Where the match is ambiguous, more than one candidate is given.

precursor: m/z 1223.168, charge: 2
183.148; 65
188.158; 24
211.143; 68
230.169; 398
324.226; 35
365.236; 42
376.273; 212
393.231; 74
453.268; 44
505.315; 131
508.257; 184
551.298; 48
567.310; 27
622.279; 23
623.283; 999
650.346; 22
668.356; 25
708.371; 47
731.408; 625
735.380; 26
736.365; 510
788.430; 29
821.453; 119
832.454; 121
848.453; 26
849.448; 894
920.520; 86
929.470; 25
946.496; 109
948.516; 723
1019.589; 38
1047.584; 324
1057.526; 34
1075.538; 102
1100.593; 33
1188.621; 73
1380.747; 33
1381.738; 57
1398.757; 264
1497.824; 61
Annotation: 183.148 is int(PI-CO), 211.143 is int(PI), 230.169 is whole tag, 324.226 is int(PII), 365.236 is a1+, 376.273 is y1+, 393.231 is b1+, 453.268 is int(PIIE), 505.315 is y2+, 508.257 is b2+, 567.310 is int(PIIEN), 623.283 is b3+, 668.356 is int(PIIENT), 708.371 is a4+, 731.408 is y4+, 736.365 is b4+, 821.453 is a5+, 832.454 is y5+, 849.448 is b5+, 920.520 is a6+, 929.470 is y6-NH3+, 946.496 is y6+, 948.516 is b6+, 1019.589 is a7+, 1047.584 is b7+, 1057.526 is y7-H2O+, 1075.538 is y7+, 1188.621 is y8+, 1380.747 is y10-H2O+, 1381.738 is y10-NH3+, 1398.757 is y10+, 1497.824 is y11+
Interpretation: [TMT6plex]-YDDILVVPIIENTPEEK[TMT6plex]
How sure: firm, 99%
Lower-ranked matches: n/a
Modified residues: a TMT 6/10/11-plex tag on the N-terminus and a TMT 6/10/11-plex tag on K17 | Share of listed intensity explained: 97% | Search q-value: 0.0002

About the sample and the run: Protein cleavage by trypsin. Fragmentation mode: HCD.